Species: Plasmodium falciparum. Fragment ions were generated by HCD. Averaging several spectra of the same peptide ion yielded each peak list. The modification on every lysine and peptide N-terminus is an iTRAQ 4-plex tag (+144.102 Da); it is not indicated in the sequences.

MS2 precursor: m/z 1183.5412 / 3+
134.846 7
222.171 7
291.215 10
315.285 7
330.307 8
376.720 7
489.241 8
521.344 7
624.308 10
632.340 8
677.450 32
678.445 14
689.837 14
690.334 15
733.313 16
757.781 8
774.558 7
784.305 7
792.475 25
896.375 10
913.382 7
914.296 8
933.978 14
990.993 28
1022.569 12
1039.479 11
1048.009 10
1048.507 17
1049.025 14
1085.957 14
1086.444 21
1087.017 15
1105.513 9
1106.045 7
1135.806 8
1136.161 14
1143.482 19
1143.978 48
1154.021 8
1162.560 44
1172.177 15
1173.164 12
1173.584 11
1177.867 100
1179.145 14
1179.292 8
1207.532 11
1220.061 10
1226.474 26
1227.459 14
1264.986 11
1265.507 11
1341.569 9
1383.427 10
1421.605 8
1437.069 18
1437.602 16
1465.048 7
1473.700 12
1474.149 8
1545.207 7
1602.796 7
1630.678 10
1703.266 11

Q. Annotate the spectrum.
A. y1 (291.215), b4 (489.241), y8 2+ (632.340), y3 (677.450), y3 isotope (678.445), y9 2+ (689.837), y9 2+ isotope (690.334), b6 (733.313), y4 (792.475), b7 (896.375), y12 2+ (933.978), y13 2+ (990.993), y14-NH3 2+ (1039.479), y14 2+ (1048.009), y14 2+ isotope (1048.507), y14 2+ 2nd isotope (1049.025), b17 2+ (1085.957), b17 2+ isotope (1086.444), b18 2+ (1143.482), b18 2+ isotope (1143.978), precursor-NH3 3+ (1177.867), b19 2+ (1207.532), b10 (1226.474), b10 isotope (1227.459)

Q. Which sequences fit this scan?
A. EGSADEYSQDNNNNKTDDQNNDDNKK (confidence 99%)

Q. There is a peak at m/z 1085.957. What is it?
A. m/z 1085.957 represents b17 2+, namely the first 17 residues (EGSADEYSQDNNNNKTD), charge 2+.

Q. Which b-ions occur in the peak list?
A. b4, b6, b7, b10, b17, b18 and b19.

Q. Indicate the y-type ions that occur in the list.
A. y1, y3, y4, y8, y9, y12, y13 and y14.